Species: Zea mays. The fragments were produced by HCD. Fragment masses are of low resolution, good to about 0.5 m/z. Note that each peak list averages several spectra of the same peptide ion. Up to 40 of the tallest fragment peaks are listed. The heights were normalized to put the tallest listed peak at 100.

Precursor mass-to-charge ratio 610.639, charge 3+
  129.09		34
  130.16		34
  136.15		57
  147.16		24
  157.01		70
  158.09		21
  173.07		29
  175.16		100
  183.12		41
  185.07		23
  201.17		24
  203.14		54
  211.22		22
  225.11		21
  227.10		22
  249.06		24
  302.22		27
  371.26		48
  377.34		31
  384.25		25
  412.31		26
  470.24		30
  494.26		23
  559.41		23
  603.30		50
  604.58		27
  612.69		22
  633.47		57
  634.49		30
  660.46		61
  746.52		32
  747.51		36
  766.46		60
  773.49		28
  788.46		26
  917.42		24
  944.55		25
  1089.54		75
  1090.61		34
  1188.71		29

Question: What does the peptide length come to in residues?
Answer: Residue count: 17.

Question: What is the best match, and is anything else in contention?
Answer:
* SDDGGPLVTNQIYVHSK | 99%

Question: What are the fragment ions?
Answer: 147.16 y1, 371.26 y3, 470.24 y4, 633.47 y5, 746.52 y6, 1089.54 y9, 1188.71 y10, 203.14 b2, 129.09 y1-H2O, 130.16 y1-NH3, 185.07 b2-H2O, 175.16 a2, 136.15 immonium Y, 634.49 y5+i, 1090.61 y9+i